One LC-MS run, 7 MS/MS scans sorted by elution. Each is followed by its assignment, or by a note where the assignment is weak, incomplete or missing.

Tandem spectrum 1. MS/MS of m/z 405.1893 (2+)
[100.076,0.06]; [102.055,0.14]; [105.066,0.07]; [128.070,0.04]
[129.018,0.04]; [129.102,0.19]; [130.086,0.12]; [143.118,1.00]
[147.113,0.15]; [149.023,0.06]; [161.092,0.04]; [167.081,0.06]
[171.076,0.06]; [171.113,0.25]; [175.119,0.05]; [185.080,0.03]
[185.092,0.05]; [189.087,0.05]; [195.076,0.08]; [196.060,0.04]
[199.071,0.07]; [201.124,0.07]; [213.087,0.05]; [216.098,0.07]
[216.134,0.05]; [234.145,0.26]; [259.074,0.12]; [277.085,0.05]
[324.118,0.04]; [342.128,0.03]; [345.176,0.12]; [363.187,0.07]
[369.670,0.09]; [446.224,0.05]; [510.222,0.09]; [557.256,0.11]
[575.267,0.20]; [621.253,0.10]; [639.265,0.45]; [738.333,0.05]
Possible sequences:
* AVEM[+15.9949]ESK (98%)
Chemical formula: C32H56N8O14S | Calculated monoisotopic mass: 808.3637 Da | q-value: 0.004
Annotated peaks: imm. E 102.055, y1-H2O 129.102, y1-NH3 130.086, a2 143.118, y1 147.113, b2 171.113, y2-H2O 216.134, y2 234.145, internal-EM[+15.9949]-H2O 259.074, internal-EM[+15.9949] 277.085, y3-H2O 345.176, y3 363.187, y6(2+) 369.670, y4-CH4SO 446.224, y4 510.222, y5-CH4SO 575.267, y5-H2O 621.253, y5 639.265, y6 738.333

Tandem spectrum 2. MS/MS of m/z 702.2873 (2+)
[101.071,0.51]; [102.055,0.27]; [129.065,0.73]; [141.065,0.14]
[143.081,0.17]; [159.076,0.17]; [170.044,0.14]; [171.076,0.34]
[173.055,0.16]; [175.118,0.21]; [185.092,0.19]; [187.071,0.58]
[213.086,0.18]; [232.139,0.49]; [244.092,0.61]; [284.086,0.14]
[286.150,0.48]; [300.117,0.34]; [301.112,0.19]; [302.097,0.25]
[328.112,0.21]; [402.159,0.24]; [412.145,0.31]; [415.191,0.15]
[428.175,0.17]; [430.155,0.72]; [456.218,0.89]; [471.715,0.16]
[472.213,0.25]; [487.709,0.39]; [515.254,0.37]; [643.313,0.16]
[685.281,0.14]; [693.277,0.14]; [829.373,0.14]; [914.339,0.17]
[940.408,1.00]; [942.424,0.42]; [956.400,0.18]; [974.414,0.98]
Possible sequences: no peptide assigned

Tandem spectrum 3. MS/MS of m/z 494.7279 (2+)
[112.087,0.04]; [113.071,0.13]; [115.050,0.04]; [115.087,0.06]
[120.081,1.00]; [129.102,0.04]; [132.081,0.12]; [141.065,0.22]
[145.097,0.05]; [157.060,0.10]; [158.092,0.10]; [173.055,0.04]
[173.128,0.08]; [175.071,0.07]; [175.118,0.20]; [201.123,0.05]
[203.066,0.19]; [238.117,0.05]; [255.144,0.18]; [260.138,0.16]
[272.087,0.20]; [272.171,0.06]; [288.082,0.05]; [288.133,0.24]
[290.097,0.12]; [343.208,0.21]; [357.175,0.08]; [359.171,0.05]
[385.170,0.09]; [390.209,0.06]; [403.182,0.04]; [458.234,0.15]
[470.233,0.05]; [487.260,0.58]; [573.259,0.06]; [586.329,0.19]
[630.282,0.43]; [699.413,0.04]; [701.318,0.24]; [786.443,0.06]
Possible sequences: no peptide assigned
Seems to contain ions of: SDSIVPSAGR, 2+, precursor 494.76. Ions: y1 175.118, b2 203.066, b3 290.097, y4 390.209, b4 403.182, y5 487.260, y6 586.329, y7 699.413, y8 786.443

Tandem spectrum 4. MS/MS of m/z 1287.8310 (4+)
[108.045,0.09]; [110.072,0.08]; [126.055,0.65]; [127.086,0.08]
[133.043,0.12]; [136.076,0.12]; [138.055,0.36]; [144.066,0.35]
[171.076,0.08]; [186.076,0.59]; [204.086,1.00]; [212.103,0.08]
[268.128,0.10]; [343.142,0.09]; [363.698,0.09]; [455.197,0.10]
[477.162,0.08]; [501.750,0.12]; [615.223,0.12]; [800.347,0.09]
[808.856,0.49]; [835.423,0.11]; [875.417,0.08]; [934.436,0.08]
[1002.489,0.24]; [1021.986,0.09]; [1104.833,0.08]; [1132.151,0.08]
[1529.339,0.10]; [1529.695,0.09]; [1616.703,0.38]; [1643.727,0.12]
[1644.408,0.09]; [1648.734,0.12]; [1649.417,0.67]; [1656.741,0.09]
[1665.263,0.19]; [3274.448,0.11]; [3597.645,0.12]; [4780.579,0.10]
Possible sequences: no reliable match

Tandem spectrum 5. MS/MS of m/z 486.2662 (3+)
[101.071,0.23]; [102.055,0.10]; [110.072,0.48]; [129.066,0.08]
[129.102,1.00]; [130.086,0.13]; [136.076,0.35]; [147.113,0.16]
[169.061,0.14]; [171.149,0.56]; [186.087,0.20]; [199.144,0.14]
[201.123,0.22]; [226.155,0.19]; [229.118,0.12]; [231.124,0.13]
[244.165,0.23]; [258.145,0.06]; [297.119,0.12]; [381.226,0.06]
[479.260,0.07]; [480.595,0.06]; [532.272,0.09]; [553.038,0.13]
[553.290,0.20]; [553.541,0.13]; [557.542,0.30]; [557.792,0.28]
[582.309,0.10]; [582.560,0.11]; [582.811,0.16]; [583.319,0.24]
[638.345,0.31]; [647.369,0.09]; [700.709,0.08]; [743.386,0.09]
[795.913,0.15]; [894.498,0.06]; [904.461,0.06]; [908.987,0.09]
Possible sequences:
* YKDLNSNIKHPK (80%)
* anything else (20%)
Annotated peaks: imm. H 110.072, y1-H2O 129.102, y1-NH3 130.086, imm. Y 136.076, y1 147.113, y2-H2O 226.155, y2 244.165, y3 381.226, precursor-NH3(3+) 480.595, y10(2+) 583.319, y11(2+) 647.369

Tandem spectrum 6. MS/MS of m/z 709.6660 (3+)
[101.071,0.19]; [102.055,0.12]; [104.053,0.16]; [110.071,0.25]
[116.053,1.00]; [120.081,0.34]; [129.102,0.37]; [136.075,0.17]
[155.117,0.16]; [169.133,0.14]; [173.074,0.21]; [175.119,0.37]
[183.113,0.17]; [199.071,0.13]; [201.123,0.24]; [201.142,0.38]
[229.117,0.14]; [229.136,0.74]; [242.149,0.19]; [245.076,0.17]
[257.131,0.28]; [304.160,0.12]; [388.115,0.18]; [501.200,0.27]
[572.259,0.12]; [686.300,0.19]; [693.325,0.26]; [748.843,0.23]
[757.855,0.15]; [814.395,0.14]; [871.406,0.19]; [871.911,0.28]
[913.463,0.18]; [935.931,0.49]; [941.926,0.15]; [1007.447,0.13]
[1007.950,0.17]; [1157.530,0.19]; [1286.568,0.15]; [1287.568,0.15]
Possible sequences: unidentified

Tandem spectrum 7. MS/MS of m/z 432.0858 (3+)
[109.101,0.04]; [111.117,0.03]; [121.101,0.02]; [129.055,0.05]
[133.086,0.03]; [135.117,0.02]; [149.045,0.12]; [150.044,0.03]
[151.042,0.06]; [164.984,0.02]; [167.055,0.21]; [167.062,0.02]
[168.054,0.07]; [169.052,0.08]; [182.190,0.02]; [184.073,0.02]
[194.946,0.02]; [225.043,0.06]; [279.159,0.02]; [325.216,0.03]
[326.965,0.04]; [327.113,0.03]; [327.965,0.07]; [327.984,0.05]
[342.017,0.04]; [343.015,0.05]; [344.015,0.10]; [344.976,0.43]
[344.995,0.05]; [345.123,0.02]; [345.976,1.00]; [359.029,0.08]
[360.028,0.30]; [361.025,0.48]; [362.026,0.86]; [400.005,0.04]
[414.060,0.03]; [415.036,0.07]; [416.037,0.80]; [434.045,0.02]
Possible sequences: no peptide assigned

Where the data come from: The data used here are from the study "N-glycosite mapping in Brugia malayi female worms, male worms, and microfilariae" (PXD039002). The specimen is from Brugia malayi. Recorded for this sample: material: whole worms; time: adult male; treatment: PNGase F deglycosylation in 18O water; extract: total tryptic peptides (no enrichment). Digestion of the proteins employed trypsin. Spectra from Q Exactive.